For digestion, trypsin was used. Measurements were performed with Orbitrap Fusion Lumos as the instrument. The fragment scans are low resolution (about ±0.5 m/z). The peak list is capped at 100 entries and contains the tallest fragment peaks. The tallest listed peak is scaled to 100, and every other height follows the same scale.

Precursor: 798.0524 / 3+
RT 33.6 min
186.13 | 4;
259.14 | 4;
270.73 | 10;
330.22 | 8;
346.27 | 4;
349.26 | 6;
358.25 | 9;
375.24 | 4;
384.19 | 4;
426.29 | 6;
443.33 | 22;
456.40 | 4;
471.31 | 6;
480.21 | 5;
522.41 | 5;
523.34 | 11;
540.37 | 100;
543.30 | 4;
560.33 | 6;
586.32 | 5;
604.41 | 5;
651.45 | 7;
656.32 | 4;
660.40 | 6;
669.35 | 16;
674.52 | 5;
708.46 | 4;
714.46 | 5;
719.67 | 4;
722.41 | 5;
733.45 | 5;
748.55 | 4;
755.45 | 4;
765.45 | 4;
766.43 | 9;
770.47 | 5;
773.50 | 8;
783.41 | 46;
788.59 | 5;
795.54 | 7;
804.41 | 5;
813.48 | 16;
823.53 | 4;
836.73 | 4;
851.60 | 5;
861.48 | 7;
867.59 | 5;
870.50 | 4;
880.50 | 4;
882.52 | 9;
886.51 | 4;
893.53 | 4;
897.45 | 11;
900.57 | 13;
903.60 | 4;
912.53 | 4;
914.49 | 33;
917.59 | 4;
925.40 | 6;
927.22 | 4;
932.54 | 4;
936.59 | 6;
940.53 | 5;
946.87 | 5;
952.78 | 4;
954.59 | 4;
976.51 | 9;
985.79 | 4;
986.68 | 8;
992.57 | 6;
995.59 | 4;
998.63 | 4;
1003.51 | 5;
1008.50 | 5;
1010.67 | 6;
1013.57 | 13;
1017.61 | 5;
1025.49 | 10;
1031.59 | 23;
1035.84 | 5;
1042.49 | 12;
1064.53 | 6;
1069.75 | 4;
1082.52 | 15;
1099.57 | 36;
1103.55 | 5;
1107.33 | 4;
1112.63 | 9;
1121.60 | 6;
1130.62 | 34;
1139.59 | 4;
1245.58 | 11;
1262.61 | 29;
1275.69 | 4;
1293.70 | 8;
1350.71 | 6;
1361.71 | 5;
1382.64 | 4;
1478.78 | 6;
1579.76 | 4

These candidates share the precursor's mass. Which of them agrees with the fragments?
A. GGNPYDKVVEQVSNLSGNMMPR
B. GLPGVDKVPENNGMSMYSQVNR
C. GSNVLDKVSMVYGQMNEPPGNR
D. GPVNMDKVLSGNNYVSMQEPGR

Choice C (GSNVLDKVSMVYGQMNEPPGNR).

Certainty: 99%
Matched peaks: y3 346.27, y4 443.33, y5 540.37, y5^2 270.73, y6 669.35, y7 783.41, y8 914.49, y9 1042.49, y10 1099.57, y11 1262.61, y12 1361.71, y14 1579.76, b3 259.14, b4 358.25, b5 471.31, b6 586.32, b7 714.46, b8 813.48, b9 900.57, b10 1031.59, b11 1130.62, b12 1293.70, b13 1350.71, b14 1478.78, y4-NH3 426.29, y5-NH3 523.34, y6-H2O 651.45, y7-H2O 765.45, y7-NH3 766.43, y8-NH3 897.45, y9-NH3 1025.49, y10-NH3 1082.52, y11-NH3 1245.58, b8-H2O 795.54, b9-H2O 882.52, b10-H2O 1013.57, b11-H2O 1112.63, b12-H2O 1275.69, a4 330.22